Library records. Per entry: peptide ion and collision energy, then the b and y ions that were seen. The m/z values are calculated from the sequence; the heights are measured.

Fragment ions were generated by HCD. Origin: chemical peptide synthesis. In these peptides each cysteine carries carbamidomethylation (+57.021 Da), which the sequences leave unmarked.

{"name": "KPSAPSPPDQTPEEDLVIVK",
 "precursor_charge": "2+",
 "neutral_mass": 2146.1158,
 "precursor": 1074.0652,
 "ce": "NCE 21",
 "peaks": [
  {"moz": 226.155, "int": 14, "ann": "b2"},
  {"moz": 246.181, "int": 16, "ann": "y2"},
  {"moz": 359.265, "int": 23, "ann": "y3"},
  {"moz": 384.224, "int": 20, "ann": "b4"},
  {"moz": 458.334, "int": 10, "ann": "y4"},
  {"moz": 568.309, "int": 26, "ann": "b6"},
  {"moz": 571.418, "int": 25, "ann": "y5"},
  {"moz": 788.860, "int": 11, "ann": "b15^2"},
  {"moz": 790.414, "int": 10, "ann": "y14^2"},
  {"moz": 845.402, "int": 19, "ann": "b16^2"},
  {"moz": 877.441, "int": 46, "ann": "b9"},
  {"moz": 894.936, "int": 35, "ann": "b17^2"},
  {"moz": 917.975, "int": 10, "ann": "y17^2"},
  {"moz": 951.478, "int": 39, "ann": "b18^2"},
  {"moz": 961.491, "int": 100, "ann": "y18^2"},
  {"moz": 1001.012, "int": 45, "ann": "b19^2"},
  {"moz": 1270.689, "int": 20, "ann": "y11"},
  {"moz": 1576.713, "int": 18, "ann": "b15"},
  {"moz": 1579.821, "int": 23, "ann": "y14"}
]}

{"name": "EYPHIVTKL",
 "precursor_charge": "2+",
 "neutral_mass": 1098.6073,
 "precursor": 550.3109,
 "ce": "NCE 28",
 "peaks": [
  {"moz": 132.102, "int": 6, "ann": "y1"},
  {"moz": 260.197, "int": 10, "ann": "y2"},
  {"moz": 293.113, "int": 13, "ann": "b2"},
  {"moz": 355.732, "int": 10, "ann": "y6^2"},
  {"moz": 361.245, "int": 8, "ann": "y3"},
  {"moz": 404.258, "int": 100, "ann": "y7^2"},
  {"moz": 460.313, "int": 10, "ann": "y4"},
  {"moz": 484.764, "int": 12, "ann": "b8^2"},
  {"moz": 485.790, "int": 7, "ann": "y8^2"},
  {"moz": 527.225, "int": 3, "ann": "b4"},
  {"moz": 573.397, "int": 11, "ann": "y5"},
  {"moz": 640.309, "int": 6, "ann": "b5"},
  {"moz": 710.456, "int": 9, "ann": "y6"},
  {"moz": 739.377, "int": 8, "ann": "b6"},
  {"moz": 807.509, "int": 53, "ann": "y7"},
  {"moz": 840.425, "int": 7, "ann": "b7"},
  {"moz": 968.520, "int": 4, "ann": "b8"}
]}

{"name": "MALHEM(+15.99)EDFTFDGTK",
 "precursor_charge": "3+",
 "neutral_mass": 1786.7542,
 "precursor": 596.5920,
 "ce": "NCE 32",
 "peaks": [
  {"moz": 147.113, "int": 32, "ann": "y1"},
  {"moz": 203.085, "int": 18, "ann": "b2"},
  {"moz": 248.160, "int": 7, "ann": "y2"},
  {"moz": 305.182, "int": 61, "ann": "y3"},
  {"moz": 334.666, "int": 9, "ann": "y6^2"},
  {"moz": 408.200, "int": 8, "ann": "y7^2"},
  {"moz": 420.209, "int": 36, "ann": "y4"},
  {"moz": 429.678, "int": 8, "ann": "b7^2"},
  {"moz": 453.228, "int": 7, "ann": "b4"},
  {"moz": 487.191, "int": 14, "ann": "b8^2"},
  {"moz": 567.277, "int": 63, "ann": "y5"},
  {"moz": 582.270, "int": 10, "ann": "b5"},
  {"moz": 668.325, "int": 100, "ann": "y6"},
  {"moz": 729.306, "int": 11, "ann": "b6"},
  {"moz": 736.804, "int": 30, "ann": "y12^2"},
  {"moz": 793.346, "int": 12, "ann": "y13^2"},
  {"moz": 815.393, "int": 41, "ann": "y7"},
  {"moz": 828.864, "int": 23, "ann": "y14^2"},
  {"moz": 858.348, "int": 8, "ann": "b7"},
  {"moz": 930.420, "int": 18, "ann": "y8"},
  {"moz": 973.375, "int": 44, "ann": "b8"},
  {"moz": 1059.463, "int": 8, "ann": "y9"},
  {"moz": 1120.444, "int": 8, "ann": "b9"},
  {"moz": 1206.498, "int": 6, "ann": "y10"}
]}

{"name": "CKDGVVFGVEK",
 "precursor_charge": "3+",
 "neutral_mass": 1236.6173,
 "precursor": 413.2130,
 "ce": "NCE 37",
 "peaks": [
  {"moz": 147.113, "int": 60, "ann": "y1"},
  {"moz": 276.155, "int": 66, "ann": "y2"},
  {"moz": 289.133, "int": 20, "ann": "b2"},
  {"moz": 290.160, "int": 4, "ann": "y5^2"},
  {"moz": 375.224, "int": 21, "ann": "y3"},
  {"moz": 404.160, "int": 23, "ann": "b3"},
  {"moz": 432.245, "int": 100, "ann": "y4"},
  {"moz": 461.181, "int": 15, "ann": "b4"},
  {"moz": 560.250, "int": 47, "ann": "b5"},
  {"moz": 579.314, "int": 86, "ann": "y5"},
  {"moz": 659.318, "int": 7, "ann": "b6"},
  {"moz": 678.382, "int": 9, "ann": "y6"}
]}

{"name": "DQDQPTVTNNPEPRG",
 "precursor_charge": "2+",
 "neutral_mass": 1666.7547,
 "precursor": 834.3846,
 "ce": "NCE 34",
 "peaks": [
  {"moz": 244.093, "int": 62, "ann": "b2"},
  {"moz": 329.193, "int": 43, "ann": "y3"},
  {"moz": 359.120, "int": 33, "ann": "b3"},
  {"moz": 458.236, "int": 2, "ann": "y4"},
  {"moz": 487.178, "int": 8, "ann": "b4"},
  {"moz": 555.289, "int": 33, "ann": "y5"},
  {"moz": 591.299, "int": 8, "ann": "y11^2"},
  {"moz": 655.328, "int": 1, "ann": "y12^2"},
  {"moz": 669.331, "int": 12, "ann": "y6"},
  {"moz": 783.374, "int": 14, "ann": "y7"},
  {"moz": 884.422, "int": 48, "ann": "y8"},
  {"moz": 983.490, "int": 13, "ann": "y9"},
  {"moz": 1084.538, "int": 12, "ann": "y10"},
  {"moz": 1181.591, "int": 100, "ann": "y11"},
  {"moz": 1309.650, "int": 3, "ann": "y12"},
  {"moz": 1424.676, "int": 3, "ann": "y13"}
]}